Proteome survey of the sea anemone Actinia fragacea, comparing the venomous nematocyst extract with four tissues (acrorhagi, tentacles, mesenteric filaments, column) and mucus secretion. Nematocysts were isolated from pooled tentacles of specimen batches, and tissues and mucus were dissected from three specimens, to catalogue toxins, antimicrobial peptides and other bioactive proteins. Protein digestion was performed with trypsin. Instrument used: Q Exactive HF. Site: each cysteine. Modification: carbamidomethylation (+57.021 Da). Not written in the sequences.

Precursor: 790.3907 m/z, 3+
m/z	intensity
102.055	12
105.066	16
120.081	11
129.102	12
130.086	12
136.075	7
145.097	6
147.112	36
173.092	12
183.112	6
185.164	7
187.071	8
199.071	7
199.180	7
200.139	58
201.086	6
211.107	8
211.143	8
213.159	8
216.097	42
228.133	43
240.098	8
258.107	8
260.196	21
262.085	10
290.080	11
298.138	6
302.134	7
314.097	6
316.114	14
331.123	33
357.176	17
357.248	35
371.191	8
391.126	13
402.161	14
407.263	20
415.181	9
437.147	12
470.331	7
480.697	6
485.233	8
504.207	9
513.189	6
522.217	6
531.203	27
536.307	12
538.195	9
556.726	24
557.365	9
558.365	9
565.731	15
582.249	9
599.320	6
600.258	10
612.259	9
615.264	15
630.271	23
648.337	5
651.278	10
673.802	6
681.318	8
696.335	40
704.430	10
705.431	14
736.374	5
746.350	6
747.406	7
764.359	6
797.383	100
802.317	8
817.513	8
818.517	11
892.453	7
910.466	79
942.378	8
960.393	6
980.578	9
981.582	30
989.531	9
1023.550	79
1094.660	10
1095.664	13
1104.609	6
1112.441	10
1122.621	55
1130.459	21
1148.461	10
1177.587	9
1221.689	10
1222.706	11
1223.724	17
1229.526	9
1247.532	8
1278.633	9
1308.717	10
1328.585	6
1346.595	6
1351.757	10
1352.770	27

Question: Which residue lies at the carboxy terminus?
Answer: Lysine [K].

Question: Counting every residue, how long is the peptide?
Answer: Its length is 22 residues.

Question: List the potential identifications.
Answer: SQDAEVGDGTTSVVLLTCEFLK - 99%

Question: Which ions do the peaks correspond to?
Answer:
797.383  y6
910.466  y7
1023.550  y8
1122.621  y9
216.097  b2
696.335  y5
147.112  y1
331.123  b3
531.203  b5
630.271  b6
1130.459  b12-H2O
260.196  y2
407.263  y3
316.114  int DAE
402.161  b4
391.126  int TCE
102.055  imm. E
536.307  y4
437.147  int CEF
173.092  int AE-CO
130.086  y1-NH3
129.102  y1-H2O
290.080  int CE
120.081  imm. F
1148.461  b12
262.085  int TC
1308.717  y11
1221.689  y10
612.259  b6-H2O
1229.526  b13-H2O
538.195  int TCEF
415.181  int DAEV
504.207  int LTCE
1247.532  b13
802.317  b8
942.378  b10-H2O
187.071  int DA
213.159  int VL
185.164  int VL-CO
892.453  y7-H2O
199.071  b2-NH3
1346.595  b14
1328.585  b14-H2O
513.189  b5-H2O
201.086  int AE
1104.609  y9-H2O
314.097  b3-NH3
960.393  b10
Probable co-eluting peptide: NLEQIYLFSLPIK/2 at m/z 789.45, with b2 228.133, b3 357.176, y3 357.248, y4 470.331, b4 485.233, y5 557.365, y6 704.430, y7 817.513, y8 980.578